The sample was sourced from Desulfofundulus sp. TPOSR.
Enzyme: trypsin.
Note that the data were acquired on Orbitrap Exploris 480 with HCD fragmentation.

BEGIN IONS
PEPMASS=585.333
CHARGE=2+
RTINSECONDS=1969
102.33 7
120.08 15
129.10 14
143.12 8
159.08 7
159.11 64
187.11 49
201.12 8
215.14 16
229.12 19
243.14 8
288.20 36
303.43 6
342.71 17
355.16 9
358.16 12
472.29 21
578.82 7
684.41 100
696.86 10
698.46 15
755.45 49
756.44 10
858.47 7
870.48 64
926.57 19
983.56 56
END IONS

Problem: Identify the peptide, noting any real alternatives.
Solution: SVLDAPLADLR - 99%

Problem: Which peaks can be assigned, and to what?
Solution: a2 (159.11) | b2 (187.11) | int LD-CO (201.12) | int LD (229.12) | y2 (288.20) | y6(2+) (342.71) | y6 (684.41) | y7 (755.45) | y8 (870.48) | y9 (983.56)

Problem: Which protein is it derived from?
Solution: Nicotinate-nucleotide pyrophosphorylase (GFC01_10170, A0A6N7IRS5, Desulfofundulus thermobenzoicus), residues 256 to 266; number of other genes with the same peptide: 1.

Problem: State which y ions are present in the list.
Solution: y2, y6, y7, y8 and y9.

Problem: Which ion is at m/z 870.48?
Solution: That peak, m/z 870.48, is y8: the last 8 residues (DAPLADLR), charge 1+.